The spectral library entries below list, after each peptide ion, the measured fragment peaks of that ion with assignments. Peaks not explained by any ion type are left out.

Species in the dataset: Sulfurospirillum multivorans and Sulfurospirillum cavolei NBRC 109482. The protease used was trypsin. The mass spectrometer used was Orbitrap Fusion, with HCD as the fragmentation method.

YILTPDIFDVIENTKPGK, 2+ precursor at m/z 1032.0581
(120.081 : 6) (imm(F))
(129.102 : 15) (y(1)-H2O)
(130.086 : 5) (y(1)-NH3)
(136.076 : 34) (imm(Y))
(147.113 : 11) (y(1))
(187.144 : 8) (internal LT-CO)
(213.087 : 14) (internal PD)
(215.139 : 27) (internal LT)
(249.160 : 77) (a(2))
(277.154 : 100) (b(2))
(301.187 : 56) (y(3))
(326.171 : 12) (internal PDI)
(328.223 : 6) (internal ILT)
(390.239 : 31) (b(3))
(427.218 : 5) (internal LTPD)
(429.282 : 9) (y(4))
(463.291 : 6) (a(4))
(473.239 : 5) (internal PDIF)
(473.276 : 11) (b(4)-H2O)
(491.286 : 28) (b(4))
(530.330 : 5) (y(5))
(588.267 : 13) (internal PDIFD)
(644.373 : 12) (y(6))
(687.335 : 8) (internal PDIFDV)
(773.416 : 15) (y(7))
(786.918 : 43) (y(14)++)
(837.443 : 19) (y(15)++)
(884.979 : 6) (y(16)-H2O++)
(886.500 : 21) (y(8))
(893.983 : 9) (y(16)++)
(985.569 : 13) (y(9))
(1023.552 : 7) (precursor-NH3++)
(1100.596 : 12) (y(10))
(1247.665 : 25) (y(11))
(1360.748 : 6) (y(12))
(1475.775 : 6) (y(13))
(1555.812 : 5) (y(14)-NH3)
(1572.828 : 69) (y(14))
(1673.876 : 10) (y(15))
(1786.965 : 5) (y(16))
Assignment confidence: 0.99

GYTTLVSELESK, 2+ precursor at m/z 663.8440
(129.102 : 10) (y(1)-H2O)
(130.086 : 5) (y(1)-NH3)
(136.076 : 24) (imm(Y))
(147.113 : 7) (y(1))
(175.108 : 6) (internal TT-CO)
(185.092 : 16) (internal TT-H2O)
(187.144 : 7) (internal TL-CO)
(193.097 : 64) (a(2))
(203.103 : 8) (internal TT)
(215.139 : 7) (internal TL)
(216.134 : 4) (y(2)-H2O)
(217.082 : 4) (internal SE)
(221.092 : 31) (b(2))
(234.145 : 25) (y(2))
(243.134 : 3) (internal EL)
(298.176 : 11) (internal TTL-H2O)
(304.129 : 12) (b(3)-H2O)
(316.150 : 5) (internal VSE)
(316.187 : 4) (internal TTL)
(322.140 : 15) (b(3))
(330.166 : 7) (internal SEL)
(345.177 : 11) (y(3)-H2O)
(363.188 : 13) (y(3))
(405.177 : 25) (b(4)-H2O)
(429.235 : 4) (internal LVSE)
(459.209 : 5) (internal SELE)
(476.272 : 17) (y(4))
(518.262 : 10) (b(5)-H2O)
(544.796 : 4) (y(10)-H2O++)
(587.305 : 3) (y(5)-H2O)
(605.315 : 11) (y(5))
(617.331 : 4) (b(6)-H2O)
(654.839 : 5) (precursor-H2O++)
(674.337 : 3) (y(6)-H2O)
(692.347 : 78) (y(6))
(773.406 : 5) (y(7)-H2O)
(791.416 : 100) (y(7))
(904.500 : 47) (y(8))
(1005.548 : 35) (y(9))
(1106.595 : 22) (y(10))
Assignment confidence: 0.99

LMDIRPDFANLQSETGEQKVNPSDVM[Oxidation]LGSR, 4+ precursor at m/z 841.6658
(175.119 : 12) (y(1))
(217.137 : 35) (a(2))
(242.150 : 18) (internal LQ)
(245.132 : 12) (b(2))
(319.172 : 28) (y(3))
(360.158 : 14) (b(3))
(432.257 : 23) (y(4))
(489.240 : 24) (y(9)++)
(579.294 : 12) (y(5))
(587.291 : 32) (b(10)++)
(629.345 : 23) (b(5))
(643.833 : 24) (b(11)++)
(678.361 : 22) (y(6))
(793.388 : 17) (y(7))
(816.906 : 32) (y(15)++)
(835.430 : 12) (y(16)-CH4SO++)
(867.429 : 44) (y(16)++)
(913.475 : 24) (y(9)-CH4SO)
(931.950 : 21) (y(17)++)
(943.468 : 32) (y(18)-CH4SO++)
(975.466 : 100) (y(18)++)
(977.473 : 70) (y(9))
(988.494 : 12) (b(8))
(1027.518 : 18) (y(10)-CH4SO)
(1030.491 : 12) (y(19)-H2O++)
(1030.984 : 27) (y(19)-NH3++)
(1031.490 : 40) (y(19)-NH3++ iso1)
(1039.497 : 23) (y(19)++)
(1059.531 : 38) (b(9))
(1091.516 : 44) (y(10))
(1173.573 : 77) (b(10))
(1286.660 : 27) (b(11))
Assignment confidence: 0.98